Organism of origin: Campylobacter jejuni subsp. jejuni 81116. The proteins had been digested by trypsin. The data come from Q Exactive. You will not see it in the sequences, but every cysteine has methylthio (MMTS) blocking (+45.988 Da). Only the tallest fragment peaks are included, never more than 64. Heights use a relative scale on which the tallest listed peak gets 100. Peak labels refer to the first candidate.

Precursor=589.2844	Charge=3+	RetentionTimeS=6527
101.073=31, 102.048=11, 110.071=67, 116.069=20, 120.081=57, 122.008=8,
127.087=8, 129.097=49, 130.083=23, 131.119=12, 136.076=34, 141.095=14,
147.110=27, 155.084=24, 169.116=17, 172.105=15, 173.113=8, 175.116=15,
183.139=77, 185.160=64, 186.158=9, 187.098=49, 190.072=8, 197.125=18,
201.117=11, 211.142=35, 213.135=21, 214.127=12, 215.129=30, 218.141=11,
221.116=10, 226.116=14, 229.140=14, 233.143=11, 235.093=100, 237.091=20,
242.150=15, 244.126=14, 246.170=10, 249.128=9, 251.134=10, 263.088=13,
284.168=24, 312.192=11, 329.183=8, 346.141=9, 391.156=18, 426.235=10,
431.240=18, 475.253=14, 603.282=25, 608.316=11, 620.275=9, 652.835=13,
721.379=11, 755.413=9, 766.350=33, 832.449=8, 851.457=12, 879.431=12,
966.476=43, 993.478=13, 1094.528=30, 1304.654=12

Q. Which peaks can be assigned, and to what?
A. 235.093 a2+ | 110.071 immonium H | 120.081 immonium F | 136.076 immonium Y | 766.350 y6+ | 1094.528 y9+ | 147.110 y1+ | 603.282 y5+ | 284.168 y2+ | 431.240 y3+ | 652.835 y11++ | 263.088 b2+ | 993.478 y8+ | 879.431 y7+ | 1304.654 y11+ | 312.192 int(PIT) | 426.235 int(PITN) | 329.183 int(ITN) | 122.008 a1+

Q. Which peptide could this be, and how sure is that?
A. CIQAPITNLYGDFHK (near certain)

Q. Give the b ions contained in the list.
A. b2.

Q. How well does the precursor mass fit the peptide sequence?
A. Calculated m/z: 589.2849; error: -0.8 ppm.

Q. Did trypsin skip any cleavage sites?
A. There are none.